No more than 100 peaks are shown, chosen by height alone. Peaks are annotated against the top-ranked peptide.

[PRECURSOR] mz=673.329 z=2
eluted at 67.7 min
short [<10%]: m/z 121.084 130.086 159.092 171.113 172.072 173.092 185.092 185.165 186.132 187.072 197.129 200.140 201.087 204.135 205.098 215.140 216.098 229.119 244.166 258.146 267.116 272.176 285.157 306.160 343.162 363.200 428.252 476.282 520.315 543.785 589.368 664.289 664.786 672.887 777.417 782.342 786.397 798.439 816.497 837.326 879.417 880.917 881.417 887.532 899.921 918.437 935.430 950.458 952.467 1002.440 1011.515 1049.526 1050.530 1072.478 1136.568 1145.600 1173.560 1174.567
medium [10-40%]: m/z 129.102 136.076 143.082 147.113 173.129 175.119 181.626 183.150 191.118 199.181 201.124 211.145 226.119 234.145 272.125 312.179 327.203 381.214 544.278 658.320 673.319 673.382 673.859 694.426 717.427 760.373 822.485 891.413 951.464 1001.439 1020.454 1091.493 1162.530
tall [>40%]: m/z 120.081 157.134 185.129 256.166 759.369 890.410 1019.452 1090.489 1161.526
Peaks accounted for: {"147.113": "y1 +K", "234.145": "y2 +S", "381.214": "y3 +F", "544.278": "y4 +Y", "658.320": "y5 +N", "759.369": "y6 +T", "890.410": "y7 +M", "1019.452": "y8 +E", "1090.489": "y9 +A", "1161.526": "y10 +A", "185.129": "b2 +AL", "256.166": "b3 +A", "327.203": "b4 +A", "129.102": "y1-H2O", "130.086": "y1-NH3", "363.200": "y3-H2O", "1001.439": "y8-H2O", "1072.478": "y9-H2O", "157.134": "a2", "143.082": "int AA", "173.092": "int AE-CO", "201.087": "int AE", "216.098": "int TN", "272.125": "int AAE", "120.081": "imm(F)", "136.076": "imm(Y)", "121.084": "imm(F) M+1", "186.132": "b2 M+1", "760.373": "y6 M+1", "891.413": "y7 M+1", "1002.440": "y8-H2O M+1", "1020.454": "y8 M+1", "1091.493": "y9 M+1", "1162.530": "y10 M+1"}
Peptide: ALAAEMTNYFSK
Reliability: confident, 99%
Competing matches: -
Chemical formula: C60H92N14O19S
Calculated monoisotopic mass: 1344.6384 Da
Share of listed intensity explained: 63%
Backbone bonds with an ion: 10 of 11
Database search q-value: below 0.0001
Stretches of unproven order: A1-L2
Probably mixed in: VIRPLDQPSSFDAAPYIK, 3+, precursor 673.03. Ions: y4 520.315, b6 694.426, y7 777.417, b7 822.485, y9 1011.515

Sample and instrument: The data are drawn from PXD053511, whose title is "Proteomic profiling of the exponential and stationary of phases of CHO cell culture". Sample source (organism): Cricetulus griseus. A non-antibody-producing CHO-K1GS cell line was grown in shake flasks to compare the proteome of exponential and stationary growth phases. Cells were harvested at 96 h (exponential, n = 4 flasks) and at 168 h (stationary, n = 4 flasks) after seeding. The sample: strain: CHO-K1GS (non-antibody producing); material: cell pellet; medium: CD FortiCHO with 4 mM L-glutamine; treatment: cycloheximide before harvest; dose: 100 µg/ml for 5 min; time: 96 h (exponential phase). Proteins were digested with trypsin. Fragmentation was carried out by HCD, with Orbitrap Eclipse as the instrument.